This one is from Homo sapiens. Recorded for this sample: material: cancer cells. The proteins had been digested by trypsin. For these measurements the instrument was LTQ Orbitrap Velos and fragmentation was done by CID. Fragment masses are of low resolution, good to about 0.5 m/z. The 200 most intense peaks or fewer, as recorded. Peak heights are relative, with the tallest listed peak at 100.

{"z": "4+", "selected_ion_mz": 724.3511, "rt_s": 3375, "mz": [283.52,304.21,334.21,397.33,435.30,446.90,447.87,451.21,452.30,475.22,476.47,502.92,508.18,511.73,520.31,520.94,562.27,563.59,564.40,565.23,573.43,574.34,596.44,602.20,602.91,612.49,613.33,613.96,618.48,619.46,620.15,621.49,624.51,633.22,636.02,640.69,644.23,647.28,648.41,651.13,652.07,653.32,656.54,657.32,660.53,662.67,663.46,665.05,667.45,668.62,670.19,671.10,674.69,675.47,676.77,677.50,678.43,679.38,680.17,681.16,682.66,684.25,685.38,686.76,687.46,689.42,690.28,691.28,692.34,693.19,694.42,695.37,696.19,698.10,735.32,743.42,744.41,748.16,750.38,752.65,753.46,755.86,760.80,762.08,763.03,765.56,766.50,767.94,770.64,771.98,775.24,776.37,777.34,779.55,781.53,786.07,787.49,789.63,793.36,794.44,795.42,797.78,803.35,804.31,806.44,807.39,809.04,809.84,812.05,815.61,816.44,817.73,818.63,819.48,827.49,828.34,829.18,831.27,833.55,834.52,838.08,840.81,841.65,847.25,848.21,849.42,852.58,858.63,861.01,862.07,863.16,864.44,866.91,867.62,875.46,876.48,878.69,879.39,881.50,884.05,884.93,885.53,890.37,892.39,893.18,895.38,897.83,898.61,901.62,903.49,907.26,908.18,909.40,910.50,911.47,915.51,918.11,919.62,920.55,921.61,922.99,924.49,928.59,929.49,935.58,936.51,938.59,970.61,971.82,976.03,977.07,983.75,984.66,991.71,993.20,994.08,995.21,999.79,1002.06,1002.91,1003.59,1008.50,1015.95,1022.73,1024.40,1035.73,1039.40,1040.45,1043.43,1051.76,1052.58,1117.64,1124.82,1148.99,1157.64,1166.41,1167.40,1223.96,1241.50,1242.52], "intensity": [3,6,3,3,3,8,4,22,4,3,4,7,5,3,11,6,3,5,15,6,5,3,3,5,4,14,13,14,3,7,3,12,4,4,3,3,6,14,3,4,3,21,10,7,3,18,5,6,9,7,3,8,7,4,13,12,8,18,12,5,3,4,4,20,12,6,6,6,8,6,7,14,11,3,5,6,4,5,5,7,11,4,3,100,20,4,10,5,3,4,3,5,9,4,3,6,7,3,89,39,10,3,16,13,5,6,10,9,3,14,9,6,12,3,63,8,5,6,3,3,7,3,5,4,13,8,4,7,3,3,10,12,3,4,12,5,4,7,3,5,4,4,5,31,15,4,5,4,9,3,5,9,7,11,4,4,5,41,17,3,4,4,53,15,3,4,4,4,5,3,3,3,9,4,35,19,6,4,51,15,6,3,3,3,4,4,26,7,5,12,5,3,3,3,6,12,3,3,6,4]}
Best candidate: QVHPDTGISSKAMGIMN(deam)SFVNDIFER
Confidence in the match: 0.80
Other contenders: QVHPDTGISSKAMGIMNSFVN(deam)DIFER (prob. 0.10)
The doubt is over which residue is modified.
Neutral mass: 2893.375 Da
Assigned peaks, assuming the first:
y2: 304.21
y3: 451.21
y3 13C: 452.30
y8++: 520.31
y10++: 621.49
b13++: 676.77
y5: 679.38
y11++: 686.76
b7: 735.32
b15++: 762.08
y6: 793.36
y6 13C: 794.44
b16++: 827.49
y7: 892.39
b18-H2O++: 919.62
b18++: 928.59
b19-H2O++: 993.20
b19++: 1002.06
y8: 1039.40
y8 13C: 1040.45
b20++: 1051.76